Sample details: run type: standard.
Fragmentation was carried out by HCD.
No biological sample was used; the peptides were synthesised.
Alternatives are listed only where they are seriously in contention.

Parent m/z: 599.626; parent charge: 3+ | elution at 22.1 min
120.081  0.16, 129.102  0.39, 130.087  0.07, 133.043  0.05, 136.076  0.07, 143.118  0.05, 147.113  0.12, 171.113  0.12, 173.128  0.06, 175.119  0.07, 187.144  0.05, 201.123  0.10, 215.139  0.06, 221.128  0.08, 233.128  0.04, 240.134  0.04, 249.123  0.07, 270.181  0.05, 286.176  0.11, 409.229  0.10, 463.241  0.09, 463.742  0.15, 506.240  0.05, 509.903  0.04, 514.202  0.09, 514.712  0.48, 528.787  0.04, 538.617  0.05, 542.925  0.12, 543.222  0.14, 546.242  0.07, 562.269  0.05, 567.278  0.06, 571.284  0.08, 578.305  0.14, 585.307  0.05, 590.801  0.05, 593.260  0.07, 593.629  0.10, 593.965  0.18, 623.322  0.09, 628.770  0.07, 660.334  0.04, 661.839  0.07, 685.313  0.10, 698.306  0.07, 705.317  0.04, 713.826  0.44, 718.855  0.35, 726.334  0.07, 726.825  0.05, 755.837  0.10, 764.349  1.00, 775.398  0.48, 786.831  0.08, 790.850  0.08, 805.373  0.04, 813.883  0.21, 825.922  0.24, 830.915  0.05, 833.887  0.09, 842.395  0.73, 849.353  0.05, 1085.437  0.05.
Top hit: LGVTGLRC[Carbamidomethyl]NQC[Carbamidomethyl]EPHR
How sure: 99%
Also possible: n/a
Chemical formula: C72H121N27O23S2
Bond coverage: 9 of 14
Observed mass: 1795.856 Da
Explained peaks: y12 2+ (764.349) | y14 2+ (842.395) | y11 2+ (713.826) | y13 2+ (813.883) | precursor-H2O 3+ iso1 (593.965) | b2 (171.113) | y13 3+ (542.925) | precursor-H2O 3+ (593.629) | y3 (409.229) | y12-NH3 2+ (755.837) | y10 2+ (685.313) | y14-NH3 2+ (833.887) | y5 (698.306) | y9 2+ (628.770) | y1 (175.119) | immonium C(cam) (133.043) | b3 (270.181) | a2 (143.118) | y13-NH3 2+ (805.373) | y12 3+ (509.903) | y11-NH3 2+ (705.317)